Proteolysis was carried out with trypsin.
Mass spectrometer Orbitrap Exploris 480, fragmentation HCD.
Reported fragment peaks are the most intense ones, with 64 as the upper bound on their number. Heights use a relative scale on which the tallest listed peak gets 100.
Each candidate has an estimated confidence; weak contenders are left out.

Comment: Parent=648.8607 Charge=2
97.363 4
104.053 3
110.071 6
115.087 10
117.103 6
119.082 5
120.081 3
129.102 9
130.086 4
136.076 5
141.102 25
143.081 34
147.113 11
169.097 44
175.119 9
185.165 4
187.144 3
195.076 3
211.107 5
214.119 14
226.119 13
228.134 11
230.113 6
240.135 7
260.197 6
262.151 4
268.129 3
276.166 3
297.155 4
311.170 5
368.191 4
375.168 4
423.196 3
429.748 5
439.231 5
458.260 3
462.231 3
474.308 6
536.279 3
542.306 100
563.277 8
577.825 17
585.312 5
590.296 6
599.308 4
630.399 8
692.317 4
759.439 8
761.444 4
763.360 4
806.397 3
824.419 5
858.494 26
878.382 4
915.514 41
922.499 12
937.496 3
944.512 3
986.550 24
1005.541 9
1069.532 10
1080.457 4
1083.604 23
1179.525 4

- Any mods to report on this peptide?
  No, none to report.

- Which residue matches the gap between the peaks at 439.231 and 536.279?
  The residue mass of proline (P) is 97.053, which matches the gap of 97.048.

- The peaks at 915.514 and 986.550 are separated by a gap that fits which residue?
  The two peaks differ by 71.036; this matches alanine (A), residue mass 71.037.

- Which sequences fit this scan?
  AAAPAGPSAETILK, probability 99%

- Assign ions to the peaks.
  a2 (115.09); y1-18 (129.10); y1-17 (130.09); int AP-28 (141.10); b2 (143.08); y1 (147.11); int AP (169.10); b3 (214.12); int PAG (226.12); int AAP (240.14); y2 (260.20); int APAG (297.16); b4 (311.17); y8^2 (429.75); b6 (439.23); y9^2 (458.26); b7 (536.28); y11^2 (542.31); y12^2 (577.83); y7 (761.44); y8 (858.49); y9 (915.51); y10 (986.55); y11 (1083.60)

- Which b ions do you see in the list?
  b2, b3, b4, b6 and b7.

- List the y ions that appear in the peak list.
  y1, y2, y7, y8, y9, y10, y11 and y12.

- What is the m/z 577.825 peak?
  The signal at m/z 577.825 is annotated y12^2: the last 12 residues (APAGPSAETILK), charge 2+.

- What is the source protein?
  Acetyltransferase component of pyruvate dehydrogenase complex (Pden_3890, A1B8W2), residues 188 to 201.